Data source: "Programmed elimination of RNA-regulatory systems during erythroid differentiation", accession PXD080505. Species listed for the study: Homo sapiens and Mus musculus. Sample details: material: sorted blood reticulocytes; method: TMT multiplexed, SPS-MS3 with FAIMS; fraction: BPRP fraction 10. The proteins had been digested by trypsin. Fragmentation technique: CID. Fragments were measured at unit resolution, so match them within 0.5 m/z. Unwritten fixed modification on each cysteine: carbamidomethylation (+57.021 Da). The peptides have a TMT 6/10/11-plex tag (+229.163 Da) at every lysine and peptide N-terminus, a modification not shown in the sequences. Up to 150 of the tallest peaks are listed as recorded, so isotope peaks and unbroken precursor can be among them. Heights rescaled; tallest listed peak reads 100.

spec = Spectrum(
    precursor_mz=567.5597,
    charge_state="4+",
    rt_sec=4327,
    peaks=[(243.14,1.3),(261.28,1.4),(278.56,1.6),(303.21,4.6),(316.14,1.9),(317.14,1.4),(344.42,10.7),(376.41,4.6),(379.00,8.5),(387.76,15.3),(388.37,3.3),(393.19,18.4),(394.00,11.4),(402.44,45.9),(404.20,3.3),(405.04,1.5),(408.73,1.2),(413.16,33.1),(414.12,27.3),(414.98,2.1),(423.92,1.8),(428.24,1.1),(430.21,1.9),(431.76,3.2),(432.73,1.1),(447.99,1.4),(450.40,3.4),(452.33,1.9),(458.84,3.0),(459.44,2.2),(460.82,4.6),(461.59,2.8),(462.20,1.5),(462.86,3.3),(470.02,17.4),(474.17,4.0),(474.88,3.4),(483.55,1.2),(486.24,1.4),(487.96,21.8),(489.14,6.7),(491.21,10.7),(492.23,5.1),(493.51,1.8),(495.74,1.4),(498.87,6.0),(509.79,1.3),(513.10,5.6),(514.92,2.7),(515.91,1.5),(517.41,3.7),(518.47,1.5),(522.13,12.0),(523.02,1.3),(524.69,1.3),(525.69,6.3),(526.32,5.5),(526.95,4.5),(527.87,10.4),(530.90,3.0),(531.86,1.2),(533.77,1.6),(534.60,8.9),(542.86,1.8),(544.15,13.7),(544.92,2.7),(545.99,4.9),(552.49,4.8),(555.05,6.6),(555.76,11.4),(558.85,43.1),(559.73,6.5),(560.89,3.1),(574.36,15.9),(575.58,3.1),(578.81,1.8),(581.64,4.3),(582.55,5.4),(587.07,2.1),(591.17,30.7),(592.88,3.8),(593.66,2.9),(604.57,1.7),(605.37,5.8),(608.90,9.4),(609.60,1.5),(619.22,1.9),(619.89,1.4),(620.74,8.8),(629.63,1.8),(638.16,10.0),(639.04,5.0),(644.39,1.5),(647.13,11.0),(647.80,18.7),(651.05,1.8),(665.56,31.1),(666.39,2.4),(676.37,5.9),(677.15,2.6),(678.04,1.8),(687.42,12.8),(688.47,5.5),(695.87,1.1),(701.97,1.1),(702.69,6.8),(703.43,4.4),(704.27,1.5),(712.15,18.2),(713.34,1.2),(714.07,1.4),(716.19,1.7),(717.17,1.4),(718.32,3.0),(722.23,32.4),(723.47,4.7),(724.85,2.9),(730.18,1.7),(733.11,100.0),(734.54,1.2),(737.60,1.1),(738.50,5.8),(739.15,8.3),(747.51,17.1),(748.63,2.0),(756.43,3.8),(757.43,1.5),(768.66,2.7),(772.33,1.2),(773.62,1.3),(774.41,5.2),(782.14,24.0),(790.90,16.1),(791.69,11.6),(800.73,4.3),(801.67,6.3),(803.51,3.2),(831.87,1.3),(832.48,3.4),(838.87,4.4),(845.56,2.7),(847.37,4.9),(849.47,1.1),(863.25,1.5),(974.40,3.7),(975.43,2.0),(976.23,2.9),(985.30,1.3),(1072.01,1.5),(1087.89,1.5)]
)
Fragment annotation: 376.41 -> y1+ +K, 491.21 -> y2+ +D, 605.37 -> y3+ +N, 803.51 -> y5+ +PT, 402.44 -> y5++, 591.17 -> y8++ +E(na)LL, 647.80 -> y9++ +I, 712.15 -> y10++ +E, 747.51 -> y11++ +A, 790.90 -> y12++ +S, 574.36 -> b3+ +ESQ, 687.42 -> b4+ +I, 774.41 -> b5+ +S, 845.56 -> b6+ +A, 974.40 -> b7+ +E, 487.96 -> b7++, 544.15 -> b8++ +I, 733.11 -> b11++ +E(na)LL, 756.43 -> b5-H2O+, 757.43 -> b5-H2O+ isotope, 975.43 -> b7+ isotope
Top candidate: ESQISAEIELLPTNDK, carrying a sodium ion in place of a proton (+21.982 Da) at an undetermined site
Reliability: good, 90%
Measured neutral mass: 2266.210 Da